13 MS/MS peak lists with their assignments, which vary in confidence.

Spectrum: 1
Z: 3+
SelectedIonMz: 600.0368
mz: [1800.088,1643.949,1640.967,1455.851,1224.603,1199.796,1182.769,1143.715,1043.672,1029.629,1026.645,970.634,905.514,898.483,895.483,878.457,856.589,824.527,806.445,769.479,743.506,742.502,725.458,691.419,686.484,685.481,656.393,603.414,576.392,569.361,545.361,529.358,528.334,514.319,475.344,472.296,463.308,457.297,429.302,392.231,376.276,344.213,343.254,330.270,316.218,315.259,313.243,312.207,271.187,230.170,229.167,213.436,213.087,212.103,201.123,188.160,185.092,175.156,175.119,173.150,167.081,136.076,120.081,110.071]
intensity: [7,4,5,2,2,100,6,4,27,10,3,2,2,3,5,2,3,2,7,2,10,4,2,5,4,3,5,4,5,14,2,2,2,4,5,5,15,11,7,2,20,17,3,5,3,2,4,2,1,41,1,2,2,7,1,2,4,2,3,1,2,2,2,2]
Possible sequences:
* (+229.16)-INAQLPLTDK(+229.16)AR (highly likely, 90%)
Theoretical neutral mass: 1797.0878 Da
Precursor mass error: +0.4 ppm
Protein: Dephospho-CoA kinase domain-containing protein (DCAKD, Q8WVC6)
Residues: 159-170
Stretches of unproven order: P6-D9, K10-A11
Labelled peaks: y1 +R = 175.12, y3 +K(+229.16)A = 603.41, y7 = 1029.63, y11 = 1455.85, b1 +(+229.16)-I = 343.25, b2 +N = 457.30, b3 +A = 528.33, b4 +Q = 656.39, b5 +L = 769.48, a1 = 315.26, a2 = 429.30, cleaved tag = 230.17

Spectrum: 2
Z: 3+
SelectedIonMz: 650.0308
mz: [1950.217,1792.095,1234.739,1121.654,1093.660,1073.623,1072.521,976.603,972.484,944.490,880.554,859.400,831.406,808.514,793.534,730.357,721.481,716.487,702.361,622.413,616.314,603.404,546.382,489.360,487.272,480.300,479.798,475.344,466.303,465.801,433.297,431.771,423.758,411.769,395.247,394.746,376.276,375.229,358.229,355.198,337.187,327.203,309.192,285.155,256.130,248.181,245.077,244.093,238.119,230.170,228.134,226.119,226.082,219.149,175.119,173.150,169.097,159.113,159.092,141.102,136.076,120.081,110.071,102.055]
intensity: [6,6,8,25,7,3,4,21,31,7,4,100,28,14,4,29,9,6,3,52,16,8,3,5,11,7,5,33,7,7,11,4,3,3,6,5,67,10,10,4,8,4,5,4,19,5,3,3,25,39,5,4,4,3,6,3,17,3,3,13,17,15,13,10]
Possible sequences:
* (+42.01)-MK(+229.16)SQEEVEVAGIK(+229.16) (more likely than not, 80%)
* (+229.16)-QEESQRPIQM(+15.99)VK(+229.16) selected as M+1 (less likely, 10%)
More than one peptide fits the precursor and some of the fragments.
Labelled peaks for the leading candidate: y1 +K(+229.16) = 376.28, y2 +I = 489.36, y3 +G = 546.38, y5 +VA = 716.49, E immonium = 102.06, cleaved tag = 230.17

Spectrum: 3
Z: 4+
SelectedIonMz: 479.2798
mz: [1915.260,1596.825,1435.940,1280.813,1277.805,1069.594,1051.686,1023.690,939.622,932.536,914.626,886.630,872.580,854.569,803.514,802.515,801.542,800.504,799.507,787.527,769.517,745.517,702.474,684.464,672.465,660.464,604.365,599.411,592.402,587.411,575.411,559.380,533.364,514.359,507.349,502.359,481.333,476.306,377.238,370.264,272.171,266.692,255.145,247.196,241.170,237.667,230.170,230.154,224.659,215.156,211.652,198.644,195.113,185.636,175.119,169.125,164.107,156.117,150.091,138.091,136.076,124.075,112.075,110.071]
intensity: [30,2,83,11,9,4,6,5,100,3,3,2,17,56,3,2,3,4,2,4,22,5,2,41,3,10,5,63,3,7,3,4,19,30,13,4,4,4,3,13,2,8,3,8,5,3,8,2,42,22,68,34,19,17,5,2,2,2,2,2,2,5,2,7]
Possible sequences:
* (+229.16)-FVQLQHGDIDK(+229.16)R (highly likely, 90%)
Theoretical neutral mass: 1913.0889 Da
Precursor mass error: +0.6 ppm
Protein: Cytoplasmic polyadenylation element-binding protein 2 (CPEB2, Q7Z5Q1)
Residues: 503-514
Stretches of unproven order: L4-Q5, G7-D10
Labelled peaks: y1 +R = 175.12, y2 2+ +K(+229.16) = 266.69, y6 = 932.54, y7 +H = 1069.59, b1 +(+229.16)-F = 377.24, b2 +V = 476.31, b3 +Q = 604.37, H immonium = 110.07, cleaved tag = 230.17

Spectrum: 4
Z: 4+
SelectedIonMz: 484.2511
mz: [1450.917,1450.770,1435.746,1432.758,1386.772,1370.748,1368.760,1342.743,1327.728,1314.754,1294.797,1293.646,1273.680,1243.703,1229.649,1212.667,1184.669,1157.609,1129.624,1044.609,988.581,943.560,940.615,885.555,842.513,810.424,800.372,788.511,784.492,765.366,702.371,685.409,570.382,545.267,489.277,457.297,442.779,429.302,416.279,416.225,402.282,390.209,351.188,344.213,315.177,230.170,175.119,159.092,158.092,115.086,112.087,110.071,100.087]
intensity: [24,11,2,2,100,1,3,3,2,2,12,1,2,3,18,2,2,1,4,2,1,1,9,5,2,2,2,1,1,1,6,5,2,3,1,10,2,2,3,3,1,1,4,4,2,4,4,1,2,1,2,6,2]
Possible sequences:
* (+229.16)-INHESQWPSHVSQR (highly likely, 90%)
Theoretical neutral mass: 1932.9757 Da
Precursor mass error: -0.2 ppm
Protein: AT-rich interactive domain-containing protein 1B (ARID1B, Q8NFD5)
Residues: 1576-1589
Stretches of unproven order: I1-N2, H3-S5, Q6-H10, S12-Q13
Labelled peaks: y1 +R = 175.12, y3 +SQ = 390.21, y4 +V = 489.28, b2 +(+229.16)-IN = 457.30, b5 +HES = 810.42, y1-NH3 = 158.09, a2 = 429.30, H immonium = 110.07, R-NH3 immonium = 112.09, W immonium = 159.09, cleaved tag = 230.17

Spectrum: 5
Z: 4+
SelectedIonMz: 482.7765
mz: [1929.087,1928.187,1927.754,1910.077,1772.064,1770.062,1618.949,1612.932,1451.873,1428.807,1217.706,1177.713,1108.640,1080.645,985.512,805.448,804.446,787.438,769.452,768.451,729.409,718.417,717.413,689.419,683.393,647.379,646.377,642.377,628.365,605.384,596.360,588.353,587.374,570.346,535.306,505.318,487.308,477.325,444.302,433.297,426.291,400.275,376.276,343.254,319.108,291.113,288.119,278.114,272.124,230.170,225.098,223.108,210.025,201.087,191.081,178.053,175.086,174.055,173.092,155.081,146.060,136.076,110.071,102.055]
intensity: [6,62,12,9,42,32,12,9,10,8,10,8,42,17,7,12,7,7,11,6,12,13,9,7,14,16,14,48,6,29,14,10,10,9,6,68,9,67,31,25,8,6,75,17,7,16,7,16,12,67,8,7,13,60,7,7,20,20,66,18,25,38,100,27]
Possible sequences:
* (+229.16)-FASSEK(+229.16)HSYGK(+229.16) (almost certain, 99%)
Theoretical neutral mass: 1927.0772 Da
Precursor mass error: -0.2 ppm
Protein: Cysteine--tRNA ligase, cytoplasmic (CARS1, P49589)
Residues: 275-285
Stretches of unproven order: F1-S3, S4-E5
Labelled peaks: y1 +K(+229.16) = 376.28, y2 +G = 433.30, y3 +Y = 596.36, y4 +S = 683.39, y6 +K(+229.16)H = 1177.71, b3 +(+229.16)-FAS = 535.31, b6 +SEK(+229.16) = 1108.64, a6 = 1080.65, E immonium = 102.06, H immonium = 110.07, Y immonium = 136.08, cleaved tag = 230.17

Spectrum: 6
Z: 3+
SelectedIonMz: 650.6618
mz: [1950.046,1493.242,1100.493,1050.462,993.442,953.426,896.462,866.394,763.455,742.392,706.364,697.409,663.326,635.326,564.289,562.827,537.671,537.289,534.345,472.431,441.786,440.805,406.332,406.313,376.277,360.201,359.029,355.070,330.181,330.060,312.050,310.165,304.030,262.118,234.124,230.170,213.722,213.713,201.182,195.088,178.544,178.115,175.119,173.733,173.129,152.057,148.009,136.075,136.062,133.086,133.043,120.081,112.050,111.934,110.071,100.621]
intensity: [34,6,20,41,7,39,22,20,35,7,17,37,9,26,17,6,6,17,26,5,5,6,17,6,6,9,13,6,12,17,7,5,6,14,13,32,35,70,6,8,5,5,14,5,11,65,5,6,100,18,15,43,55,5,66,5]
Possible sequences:
* (+229.16)-SGYLLHGSNEITC(+57.02)NR (highly likely, 90%)
Theoretical neutral mass: 1948.9628 Da
Precursor mass error: +0.4 ppm
Protein: Coagulation factor XIII B chain (F13B, P05160)
Residues: 366-380
Stretches of unproven order: S1-Y3, S8-E10, I11-N14
Labelled peaks: y1 +R = 175.12, y5 = 663.33, y8 +SNE = 993.44, y9 +G = 1050.46, b3 +(+229.16)-SGY = 537.29, b5 +LL = 763.46, b10-H2O 2+ = 635.33, b12-H2O 2+ = 742.39, H immonium = 110.07, C(cam) immonium = 133.04, Y immonium = 136.08, cleaved tag = 230.17

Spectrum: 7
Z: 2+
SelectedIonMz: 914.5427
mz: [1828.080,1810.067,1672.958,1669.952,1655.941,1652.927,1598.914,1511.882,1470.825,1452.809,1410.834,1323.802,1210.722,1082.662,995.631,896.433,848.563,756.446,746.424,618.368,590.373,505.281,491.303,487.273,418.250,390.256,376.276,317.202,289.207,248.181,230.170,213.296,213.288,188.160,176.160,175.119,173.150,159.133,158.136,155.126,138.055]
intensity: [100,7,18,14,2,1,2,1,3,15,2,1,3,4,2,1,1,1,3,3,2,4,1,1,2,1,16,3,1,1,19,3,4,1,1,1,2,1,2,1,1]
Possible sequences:
* (+229.16)-STSIQSFK(+229.16)DK(+229.16) (almost certain, 99%)
Theoretical neutral mass: 1827.0710 Da
Precursor mass error: -0.1 ppm
Protein: Plastin-3 (PLS3, P13797)
Residues: 538-547
Stretches of unproven order: none
Labelled peaks: y1 +K(+229.16) = 376.28, y2 +D = 491.30, y3 +K(+229.16) = 848.56, y4 +F = 995.63, y5 +S = 1082.66, y6 +Q = 1210.72, y7 +I = 1323.80, y8 +S = 1410.83, y9 +T = 1511.88, y9 2+ = 756.45, b1 +(+229.16)-S = 317.20, b2 +T = 418.25, b3 +S = 505.28, b4 +I = 618.37, b5 +Q = 746.42, b9 = 1452.81, b3-H2O = 487.27, a1 = 289.21, a2 = 390.26, a4 = 590.37, p = 1828.08, cleaved tag = 230.17

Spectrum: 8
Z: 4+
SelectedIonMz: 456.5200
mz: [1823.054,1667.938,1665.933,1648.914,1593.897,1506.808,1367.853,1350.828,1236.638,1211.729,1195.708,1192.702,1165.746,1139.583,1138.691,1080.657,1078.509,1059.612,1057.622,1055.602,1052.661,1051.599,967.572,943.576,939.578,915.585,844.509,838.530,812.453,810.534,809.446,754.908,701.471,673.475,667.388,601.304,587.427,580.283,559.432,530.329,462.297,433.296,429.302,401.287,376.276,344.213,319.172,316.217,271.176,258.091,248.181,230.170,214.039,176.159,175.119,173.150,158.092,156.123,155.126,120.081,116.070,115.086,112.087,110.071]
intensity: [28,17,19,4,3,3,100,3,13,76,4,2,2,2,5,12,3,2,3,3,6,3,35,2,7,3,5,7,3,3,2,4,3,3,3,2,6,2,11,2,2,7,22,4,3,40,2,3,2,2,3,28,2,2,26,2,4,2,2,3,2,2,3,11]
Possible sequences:
* (+229.16)-K(+229.16)PC(+57.02)VSTC(+57.02)K(+229.16)R (highly likely, 90%)
Theoretical neutral mass: 1822.0526 Da
Precursor mass error: -0.9 ppm
Protein: Putative transcription factor Ovo-like 1 (OVOL1, O14753)
Residues: 9-17
Stretches of unproven order: S5-K8
Labelled peaks: y1 +R = 175.12, y7 = 1139.58, y8 +P = 1236.64, b1 +(+229.16)-K(+229.16) = 587.43, b3 +PC(+57.02) = 844.51, b4 +V = 943.58, y1-NH3 = 158.09, a1 = 559.43, a4 = 915.59, p = 1823.05, R-NH3 immonium = 112.09, cleaved tag = 230.17

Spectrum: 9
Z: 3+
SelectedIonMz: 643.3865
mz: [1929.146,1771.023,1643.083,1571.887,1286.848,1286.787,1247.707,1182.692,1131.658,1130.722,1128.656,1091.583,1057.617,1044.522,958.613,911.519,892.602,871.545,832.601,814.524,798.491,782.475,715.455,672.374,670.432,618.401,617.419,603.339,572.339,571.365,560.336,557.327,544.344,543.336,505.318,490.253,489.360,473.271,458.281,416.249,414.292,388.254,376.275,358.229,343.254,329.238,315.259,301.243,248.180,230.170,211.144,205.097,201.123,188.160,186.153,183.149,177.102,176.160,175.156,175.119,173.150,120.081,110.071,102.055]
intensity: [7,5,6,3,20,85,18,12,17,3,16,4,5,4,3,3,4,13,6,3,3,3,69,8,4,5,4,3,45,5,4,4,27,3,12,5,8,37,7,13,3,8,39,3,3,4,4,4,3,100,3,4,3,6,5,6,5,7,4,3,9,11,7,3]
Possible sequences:
* (+229.16)-IK(+229.16)GYFDQELK(+229.16) (highly likely, 90%)
Theoretical neutral mass: 1927.1387 Da
Precursor mass error: -0.6 ppm
Protein: Large ribosomal subunit protein mL49 (MRPL49, Q13405)
Residues: 149-158
Stretches of unproven order: K2-D6
Labelled peaks: y1 +K(+229.16) = 376.28, y2 +L = 489.36, y3 +E = 618.40, b1 +(+229.16)-I = 343.25, b6 = 1182.69, a1 = 315.26, E immonium = 102.06, F immonium = 120.08, cleaved tag = 230.17

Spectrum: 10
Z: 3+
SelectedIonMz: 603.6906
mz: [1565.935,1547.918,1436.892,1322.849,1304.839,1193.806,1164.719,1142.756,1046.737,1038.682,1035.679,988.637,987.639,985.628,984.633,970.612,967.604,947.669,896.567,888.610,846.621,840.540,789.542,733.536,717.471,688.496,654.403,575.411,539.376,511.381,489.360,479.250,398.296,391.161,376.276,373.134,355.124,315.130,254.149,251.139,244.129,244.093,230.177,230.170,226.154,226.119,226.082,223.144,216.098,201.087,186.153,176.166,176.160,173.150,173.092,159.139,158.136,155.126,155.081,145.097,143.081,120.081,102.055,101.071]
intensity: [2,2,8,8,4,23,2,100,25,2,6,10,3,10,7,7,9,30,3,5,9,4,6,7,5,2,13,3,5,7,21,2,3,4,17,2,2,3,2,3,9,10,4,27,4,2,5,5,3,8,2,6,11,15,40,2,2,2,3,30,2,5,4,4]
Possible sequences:
* (+229.16)-TPMDMGTIK(+229.16)K(+229.16) (highly likely, 90%)
Theoretical neutral mass: 1808.0508 Da
Precursor mass error: -0.5 ppm
Protein: Bromodomain-containing protein 4 (BRD4, O60885)
Residues: 103-112
Stretches of unproven order: T1-G6
Labelled peaks: y1 +K(+229.16) = 376.28, y2 +K(+229.16) = 733.54, y3 +I = 846.62, y4 +T = 947.67, cleaved tag = 230.17

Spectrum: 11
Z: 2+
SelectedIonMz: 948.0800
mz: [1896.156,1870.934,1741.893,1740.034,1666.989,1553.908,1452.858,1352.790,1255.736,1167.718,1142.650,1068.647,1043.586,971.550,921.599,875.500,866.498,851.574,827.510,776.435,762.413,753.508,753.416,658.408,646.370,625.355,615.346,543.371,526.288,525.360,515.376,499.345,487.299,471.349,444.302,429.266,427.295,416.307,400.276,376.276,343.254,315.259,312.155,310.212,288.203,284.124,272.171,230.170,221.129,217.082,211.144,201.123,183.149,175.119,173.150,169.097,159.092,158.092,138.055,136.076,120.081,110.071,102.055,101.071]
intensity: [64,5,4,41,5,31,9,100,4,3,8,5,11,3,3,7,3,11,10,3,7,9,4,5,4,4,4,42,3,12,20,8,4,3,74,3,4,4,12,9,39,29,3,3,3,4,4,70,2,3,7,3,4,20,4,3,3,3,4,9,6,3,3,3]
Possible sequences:
* (+229.16)-ITVPLVSEVQIAQLR (almost certain, 99%)
Theoretical neutral mass: 1894.1454 Da
Precursor mass error: +0.0 ppm
Protein: Extended synaptotagmin-2 (ESYT2, A0FGR8)
Residues: 365-379
Stretches of unproven order: S7-E8, Q10-I11, A12-Q13
Labelled peaks: y1 +R = 175.12, y2 +L = 288.20, y4 +AQ = 487.30, y7 +VQI = 827.51, y9 +SE = 1043.59, y10 +V = 1142.65, y11 +L = 1255.74, y12 +P = 1352.79, b1 +(+229.16)-I = 343.25, b2 +T = 444.30, b3 +V = 543.37, b5 +PL = 753.51, b8 +VSE = 1068.65, b9 +V = 1167.72, y1-NH3 = 158.09, b3-H2O = 525.36, b7-H2O = 921.60, a1 = 315.26, a2 = 416.31, a3 = 515.38, PL-CO internal = 183.15, TV internal = 201.12, PL internal = 211.14, SE internal = 217.08, VPL internal = 310.21, PLVSE internal = 526.29, PLVSEV internal = 625.36, Q immonium = 101.07, E immonium = 102.06, cleaved tag = 230.17

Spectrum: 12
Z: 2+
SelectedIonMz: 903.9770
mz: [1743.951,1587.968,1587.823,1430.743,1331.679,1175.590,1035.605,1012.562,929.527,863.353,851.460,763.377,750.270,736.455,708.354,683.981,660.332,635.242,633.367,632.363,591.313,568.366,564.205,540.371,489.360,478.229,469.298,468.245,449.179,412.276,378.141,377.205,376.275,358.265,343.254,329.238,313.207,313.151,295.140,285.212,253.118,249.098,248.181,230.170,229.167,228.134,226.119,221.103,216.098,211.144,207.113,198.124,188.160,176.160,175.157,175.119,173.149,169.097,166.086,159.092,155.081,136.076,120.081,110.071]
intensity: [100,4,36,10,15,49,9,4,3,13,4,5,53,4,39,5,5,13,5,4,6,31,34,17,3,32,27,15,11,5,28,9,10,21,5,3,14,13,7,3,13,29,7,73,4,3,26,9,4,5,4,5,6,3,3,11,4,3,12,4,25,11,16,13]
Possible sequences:
* (+229.16)-M(+15.99)VGVPAALDMMLTGR (highly likely, 90%)
Theoretical neutral mass: 1805.9405 Da
Precursor mass error: -0.6 ppm
Protein: Trifunctional enzyme subunit alpha, mitochondrial (HADHA, P40939)
Residues: 191-205
Stretches of unproven order: G3-V4, P5-D9, M10-G14
Labelled peaks: y1 +R = 175.12, y6 = 708.35, y11 = 1175.59, y13 +GV = 1331.68, y14 +V = 1430.74, b1 +(+229.16)-M(+15.99) = 377.21, b4 +VGV = 632.36, b2-CH4SO = 412.28, b3-CH4SO = 469.30, b4-CH4SO = 568.37, b6-CH4SO = 736.46, b9-CH4SO = 1035.61, cleaved tag = 230.17

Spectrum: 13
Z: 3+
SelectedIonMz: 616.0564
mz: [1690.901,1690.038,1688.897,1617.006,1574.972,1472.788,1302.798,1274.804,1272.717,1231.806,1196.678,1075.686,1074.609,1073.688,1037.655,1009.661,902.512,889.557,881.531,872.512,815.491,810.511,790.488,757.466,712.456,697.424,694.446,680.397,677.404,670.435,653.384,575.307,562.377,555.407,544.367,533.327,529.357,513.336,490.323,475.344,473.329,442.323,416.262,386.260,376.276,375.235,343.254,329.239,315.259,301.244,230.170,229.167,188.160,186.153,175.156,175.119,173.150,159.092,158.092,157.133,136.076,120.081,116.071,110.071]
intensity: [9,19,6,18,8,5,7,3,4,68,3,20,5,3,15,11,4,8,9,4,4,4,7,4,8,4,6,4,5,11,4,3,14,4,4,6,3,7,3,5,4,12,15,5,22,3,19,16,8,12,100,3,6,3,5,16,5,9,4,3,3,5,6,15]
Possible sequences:
* (+229.16)-VGFFK(+229.16)PPAAK(+229.16)P (highly likely, 90%)
Theoretical neutral mass: 1845.1485 Da
Precursor mass error: -0.6 ppm
Protein: Protein FAM210B, mitochondrial (FAM210B, Q96KR6)
Residues: 182-192
Stretches of unproven order: P7-A8
Labelled peaks: y1 +P = 116.07, y2 +K(+229.16) = 473.33, y3 +A = 544.37, y5 +PA = 712.46, b1 +(+229.16)-V = 329.24, b2 +G = 386.26, b3 +F = 533.33, b4 +F = 680.40, b5 +K(+229.16) = 1037.66, b8 +PPA = 1302.80, a1 = 301.24, a5 = 1009.66, a8 = 1274.80, F immonium = 120.08, cleaved tag = 230.17

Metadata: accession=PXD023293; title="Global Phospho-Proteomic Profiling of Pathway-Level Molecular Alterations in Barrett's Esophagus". Biological source: Homo sapiens. The digesting enzyme was trypsin. The instrument was Q Exactive HF-X. Fragment m/z values are singly charged equivalents where a charge could be assigned, and as recorded otherwise.